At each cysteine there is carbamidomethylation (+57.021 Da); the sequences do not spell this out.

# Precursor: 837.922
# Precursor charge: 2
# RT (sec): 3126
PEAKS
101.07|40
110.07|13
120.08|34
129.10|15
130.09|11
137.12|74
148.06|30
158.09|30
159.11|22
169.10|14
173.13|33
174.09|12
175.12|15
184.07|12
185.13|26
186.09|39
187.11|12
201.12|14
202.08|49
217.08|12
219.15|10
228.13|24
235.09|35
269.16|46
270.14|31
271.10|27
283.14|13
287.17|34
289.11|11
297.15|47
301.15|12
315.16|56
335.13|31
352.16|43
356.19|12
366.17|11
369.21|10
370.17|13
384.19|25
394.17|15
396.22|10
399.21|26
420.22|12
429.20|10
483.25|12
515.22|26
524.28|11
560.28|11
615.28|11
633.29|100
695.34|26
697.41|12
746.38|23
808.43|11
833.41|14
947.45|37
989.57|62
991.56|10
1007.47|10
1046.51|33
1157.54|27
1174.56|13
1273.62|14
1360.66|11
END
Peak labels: 148.06 [y_1], 235.09 [y_2], 633.29 [y_5], 746.38 [y_6], 833.41 [y_7], 947.45 [y_8], 1046.51 [y_9], 1174.56 [y_10], 1273.62 [y_11], 1360.66 [y_12], 202.08 [b_3], 315.16 [b_4], 217.08 [y_2-H2O], 615.28 [y_5-H2O], 1157.54 [y_10-NH3], 184.07 [b_3-H2O], 297.15 [b_4-H2O], 384.19 [b_5-H2O], 483.25 [b_6-H2O], 174.09 [a_3], 287.17 [a_4], 283.14 [int(VNS-H2O)], 301.15 [int(VNS)], 399.21 [int(K[Label:13C(6)15N(2)]FD)], 429.20 [int(QVNS)], 101.07 [Imm-Q], 120.08 [Imm-F]
Match: GGSISVQVNSIK[Label:13C(6)15N(2)]FDSE
Conf.: firm, 99%
Modified residues: a heavy SILAC label on K12 | Bond coverage: 11 of 15 | Measured neutral mass: 1673.829 Da | Order not shown by the fragments: G1-S3, K12-D14

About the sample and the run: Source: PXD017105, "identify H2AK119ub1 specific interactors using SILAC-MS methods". The sample was sourced from Homo sapiens. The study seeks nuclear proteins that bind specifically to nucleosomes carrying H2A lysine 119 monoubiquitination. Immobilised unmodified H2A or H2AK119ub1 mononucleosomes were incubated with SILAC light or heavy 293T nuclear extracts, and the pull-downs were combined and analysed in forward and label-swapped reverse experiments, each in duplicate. Sample details: strain: HEK293T; material: nuclear extract pull-down; extract: mononucleosome pull-down, in-gel digest; bait: H2AK119ub1 mononucleosome and unmodified H2A mononucleosome mixed. The digesting enzyme was trypsin. Spectra were recorded on Q Exactive using HCD fragmentation.